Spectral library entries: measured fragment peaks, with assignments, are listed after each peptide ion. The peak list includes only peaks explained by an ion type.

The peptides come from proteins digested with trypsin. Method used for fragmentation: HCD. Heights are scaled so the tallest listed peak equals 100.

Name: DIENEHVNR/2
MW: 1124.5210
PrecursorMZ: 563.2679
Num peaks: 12
102.0549 12 Imm-E
110.0714 35 Imm-H
175.1188 21 y1
201.1235 100 a2
229.1184 18 b2
388.2294 20 y3
440.2095 38 y7-H2O^2+
449.2129 20 y7^2+
525.2919 32 y4
654.3297 25 y5
768.3771 27 y6
897.4133 63 y7
P(correct): 99%

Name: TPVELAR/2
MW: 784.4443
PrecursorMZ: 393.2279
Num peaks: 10
102.0552 22 Imm-E
171.1124 38 a2
175.1187 36 y1
199.1077 21 b2
342.7050 71 y6^2+
359.2401 25 y3
470.2664 10 y4-H2O
488.2817 98 y4
587.3495 100 y5
684.4017 30 y6
P(correct): 99%

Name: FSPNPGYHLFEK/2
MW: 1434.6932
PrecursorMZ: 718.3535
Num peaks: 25
120.0806 14 Imm-F
129.1022 24 y1-H2O
136.0756 8 Imm-Y
147.1128 9 y1
167.0813 11 int SP-H2O
184.1078 17 int PN-CO
185.0919 6 int SP
207.1127 15 a2
212.1026 62 int PN
235.1075 7 b2
423.2220 7 y3
495.7555 26 y8^2+
536.3056 5 y4
552.7684 7 y9^2+
592.7916 7 y10-NH3^2+
601.3025 20 y10^2+
644.8154 5 y11^2+
673.3690 9 y5
715.3517 6 int PGYHLF
836.4265 5 y6
893.4524 9 y7
972.4962 6 y8-H2O
990.5022 100 y8
1104.5356 10 y9
1201.6000 14 y10
P(correct): 99%

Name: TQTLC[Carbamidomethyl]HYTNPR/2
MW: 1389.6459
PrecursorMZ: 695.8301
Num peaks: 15
101.0718 26 Imm-Q
175.1203 46 y1
230.1147 68 b2
272.1720 38 y2
331.1619 31 b3
474.2104 28 y7^2+
487.2618 29 y4
581.2770 34 y9^2+
636.7961 23 y10-NH3^2+
650.3273 73 y5
686.8228 31 precursor-H2O^2+
787.3851 89 y6
947.4105 100 y7
1060.4890 60 y8
1161.5476 99 y9
P(correct): 99%

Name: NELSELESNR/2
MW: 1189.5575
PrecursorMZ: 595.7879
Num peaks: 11
102.0553 18 Imm-E
175.1191 25 y1
216.0977 43 a2
226.0816 24 b2-H2O
244.0924 58 b2
357.1751 20 b3
505.2361 23 y4
618.3229 26 y5
747.3653 25 y6
834.3941 100 y7
947.4764 75 y8
P(correct): 99%